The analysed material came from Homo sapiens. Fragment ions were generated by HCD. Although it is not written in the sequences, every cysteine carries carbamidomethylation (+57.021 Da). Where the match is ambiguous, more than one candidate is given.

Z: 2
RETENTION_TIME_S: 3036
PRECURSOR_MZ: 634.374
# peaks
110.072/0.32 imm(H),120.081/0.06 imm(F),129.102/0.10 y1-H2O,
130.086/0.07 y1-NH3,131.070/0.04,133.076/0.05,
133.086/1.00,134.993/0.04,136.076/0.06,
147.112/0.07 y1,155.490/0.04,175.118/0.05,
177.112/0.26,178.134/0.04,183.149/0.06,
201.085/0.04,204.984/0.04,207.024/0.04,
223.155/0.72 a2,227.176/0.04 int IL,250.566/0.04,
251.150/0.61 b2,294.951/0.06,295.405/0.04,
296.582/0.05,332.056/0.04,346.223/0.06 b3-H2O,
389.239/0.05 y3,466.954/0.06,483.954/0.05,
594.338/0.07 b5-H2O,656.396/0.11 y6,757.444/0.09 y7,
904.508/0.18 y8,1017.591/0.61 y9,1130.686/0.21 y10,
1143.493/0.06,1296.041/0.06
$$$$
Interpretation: HILFTPAVLEK
Probability: 0.99
Close rivals: n/a
Elemental formula: C61H98N14O15
Protein: Gamma-tubulin complex component 4 (TUBGCP4, Q9UGJ1)
Species: Homo sapiens
Precursor neutral mass: 1266.733 Da